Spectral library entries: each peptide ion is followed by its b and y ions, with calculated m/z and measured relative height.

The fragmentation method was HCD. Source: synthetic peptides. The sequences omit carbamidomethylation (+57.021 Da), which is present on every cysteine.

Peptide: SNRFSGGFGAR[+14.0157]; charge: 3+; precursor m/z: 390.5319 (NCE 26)
179.595 : 2 (b(3)^2)
189.135 : 16 (y(1))
202.082 : 3 (b(2))
232.634 : 15 (y(4)^2)
260.172 : 9 (y(2))
261.145 : 2 (y(5)^2)
289.656 : 3 (y(6)^2)
317.193 : 100 (y(3))
358.183 : 11 (b(3))
464.262 : 25 (y(4))
484.757 : 29 (y(9)^2)
505.252 : 9 (b(4))
521.283 : 18 (y(5))
541.778 : 38 (y(10)^2)
578.305 : 30 (y(6))
592.284 : 11 (b(5))
649.305 : 11 (b(6))
665.337 : 8 (y(7))
706.327 : 37 (b(7))
812.405 : 3 (y(8))

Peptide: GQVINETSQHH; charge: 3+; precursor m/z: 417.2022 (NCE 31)
156.077 : 29 (y(1))
186.087 : 100 (b(2))
285.156 : 17 (b(3))
293.136 : 24 (y(2))
305.141 : 6 (y(5)^2)
421.194 : 5 (y(3))
426.683 : 19 (y(7)^2)
483.225 : 16 (y(8)^2)
508.226 : 41 (y(4))
609.274 : 48 (y(5))
738.317 : 19 (y(6))
852.359 : 56 (y(7))

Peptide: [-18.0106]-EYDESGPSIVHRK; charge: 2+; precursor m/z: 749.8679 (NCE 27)
147.113 : 4 (y(1))
275.103 : 14 (b(2))
303.214 : 40 (y(2))
390.130 : 46 (b(3))
418.759 : 36 (y(7)^2)
440.273 : 78 (y(3))
447.269 : 49 (y(8)^2)
490.785 : 94 (y(9)^2)
519.172 : 25 (b(4))
539.341 : 90 (y(4))
555.307 : 100 (y(10)^2)
606.204 : 21 (b(5))
612.820 : 27 (y(11)^2)
652.425 : 15 (y(5))
663.226 : 9 (b(6))
676.815 : 33 (b(12)^2)
739.457 : 10 (y(6))
836.510 : 61 (y(7))
847.310 : 6 (b(8))
893.532 : 64 (y(8))
980.564 : 42 (y(9))
1196.522 : 17 (b(11))
1352.623 : 7 (b(12))

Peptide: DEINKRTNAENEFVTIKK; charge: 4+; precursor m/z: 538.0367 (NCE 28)
147.113 : 6 (y(1))
245.077 : 13 (b(2))
245.173 : 8 (y(4)^2)
275.208 : 12 (y(2))
294.708 : 8 (y(5)^2)
358.161 : 4 (b(3))
368.242 : 10 (y(6)^2)
388.292 : 8 (y(3))
472.223 : 6 (b(12)^3)
489.340 : 65 (y(4))
521.767 : 4 (b(9)^2)
586.289 : 17 (b(10)^2)
587.952 : 2 (b(15)^3)
588.408 : 48 (y(5))
597.995 : 8 (y(15)^3)
635.690 : 10 (y(16)^3)
643.310 : 37 (b(11)^2)
707.831 : 100 (b(12)^2)
735.476 : 13 (y(6))
781.366 : 31 (b(13)^2)
830.900 : 4 (b(14)^2)

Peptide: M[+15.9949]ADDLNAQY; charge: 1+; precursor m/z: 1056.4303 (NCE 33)
219.080 : 29 (b(2))
310.140 : 12 (y(2))
334.107 : 21 (b(3))
449.134 : 100 (b(4))
562.218 : 34 (b(5))
676.261 : 19 (b(6))
747.298 : 44 (b(7))
875.356 : 4 (b(8))

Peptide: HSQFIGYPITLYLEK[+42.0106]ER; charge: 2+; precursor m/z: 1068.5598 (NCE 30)
175.119 : 6 (y(1))
225.098 : 39 (b(2))
353.157 : 16 (b(3))
474.267 : 9 (y(3))
500.225 : 31 (b(4))
603.310 : 3 (y(4))
613.309 : 33 (b(5))
670.331 : 12 (b(6))
716.394 : 7 (y(5))
833.394 : 35 (b(7))
879.457 : 11 (y(6))
992.541 : 6 (y(7))
1093.589 : 13 (y(8))
1303.726 : 100 (y(10))
1466.789 : 12 (y(11))
1523.810 : 48 (y(12))
1636.895 : 16 (y(13))
1783.963 : 9 (y(14))

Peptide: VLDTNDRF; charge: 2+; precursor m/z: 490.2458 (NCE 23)
213.160 : 28 (b(2))
322.187 : 2 (y(2))
328.187 : 6 (b(3))
429.234 : 2 (b(4))
437.214 : 2 (y(3))
440.712 : 4 (y(7)^2)
551.257 : 5 (y(4))
652.305 : 14 (y(5))
767.332 : 100 (y(6))
880.416 : 18 (y(7))

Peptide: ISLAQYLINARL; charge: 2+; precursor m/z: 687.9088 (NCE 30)
201.123 : 38 (b(2))
288.203 : 6 (y(2))
314.207 : 16 (b(3))
359.240 : 9 (y(3))
385.245 : 16 (b(4))
473.283 : 52 (y(4))
495.790 : 5 (y(8)^2)
513.303 : 6 (b(5))
586.367 : 53 (y(5))
676.366 : 10 (b(6))
699.451 : 71 (y(6))
789.451 : 4 (b(7))
862.515 : 100 (y(7))
990.573 : 87 (y(8))
1061.610 : 63 (y(9))
1174.694 : 18 (y(10))
1261.726 : 19 (y(11))

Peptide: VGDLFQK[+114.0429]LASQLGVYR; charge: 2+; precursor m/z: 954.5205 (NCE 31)
157.097 : 1 (b(2))
175.119 : 14 (y(1))
272.124 : 35 (b(3))
338.182 : 34 (y(2))
385.208 : 14 (b(4))
437.251 : 8 (y(3))
494.272 : 45 (y(4))
532.277 : 15 (b(5))
607.356 : 25 (y(5))
624.857 : 5 (y(10)^2)
660.335 : 15 (b(6))
688.886 : 9 (y(11)^2)
735.415 : 21 (y(6))
736.399 : 7 (b(13)^2)
762.420 : 20 (y(12)^2)
818.962 : 8 (y(13)^2)
822.447 : 70 (y(7))
867.465 : 2 (b(15)^2)
876.476 : 6 (y(14)^2)
893.484 : 100 (y(8))
902.473 : 23 (b(7))
904.986 : 6 (y(15)^2)
1006.568 : 93 (y(9))
1015.557 : 15 (b(8))
1086.594 : 15 (b(9))
1173.626 : 4 (b(10))
1248.706 : 42 (y(10))
1301.685 : 3 (b(11))
1376.765 : 28 (y(11))
1414.769 : 4 (b(12))
1523.833 : 12 (y(12))
1570.859 : 2 (b(14))

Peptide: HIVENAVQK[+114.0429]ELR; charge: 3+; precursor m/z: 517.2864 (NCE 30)
175.119 : 11 (y(1))
240.134 : 2 (b(4)^2)
251.150 : 17 (b(2))
288.203 : 17 (y(2))
297.156 : 7 (b(5)^2)
330.195 : 3 (y(4)^2)
332.674 : 10 (b(6)^2)
350.219 : 8 (b(3))
382.208 : 3 (b(7)^2)
394.225 : 5 (y(5)^2)
417.246 : 18 (y(3))
443.759 : 7 (y(6)^2)
479.261 : 26 (b(4))
536.299 : 2 (y(8)^2)
567.307 : 1 (b(9)^2)
593.304 : 52 (b(5))
600.820 : 1 (y(9)^2)
650.354 : 4 (y(10)^2)
659.383 : 46 (y(4))
664.341 : 100 (b(6))
706.896 : 2 (y(11)^2)
763.410 : 16 (b(7))
787.442 : 96 (y(5))
886.510 : 15 (y(6))
891.468 : 4 (b(8))
957.548 : 3 (y(7))
1071.591 : 1 (y(8))

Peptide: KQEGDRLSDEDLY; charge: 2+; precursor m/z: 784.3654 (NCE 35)
182.081 : 33 (y(1))
257.161 : 12 (b(2))
295.165 : 15 (y(2))
357.680 : 1 (b(6)^2)
386.203 : 6 (b(3))
414.222 : 1 (b(7)^2)
457.738 : 3 (b(8)^2)
515.252 : 17 (b(9)^2)
558.252 : 4 (b(5))
579.773 : 10 (b(10)^2)
637.286 : 100 (b(11)^2)
693.828 : 17 (b(12)^2)
714.353 : 4 (b(6))
827.437 : 2 (b(7))
914.469 : 2 (b(8))
1010.479 : 6 (y(8))
1029.496 : 10 (b(9))
1125.506 : 1 (y(9))
1158.539 : 4 (b(10))
1182.527 : 8 (y(10))
1273.566 : 22 (b(11))
1311.570 : 10 (y(11))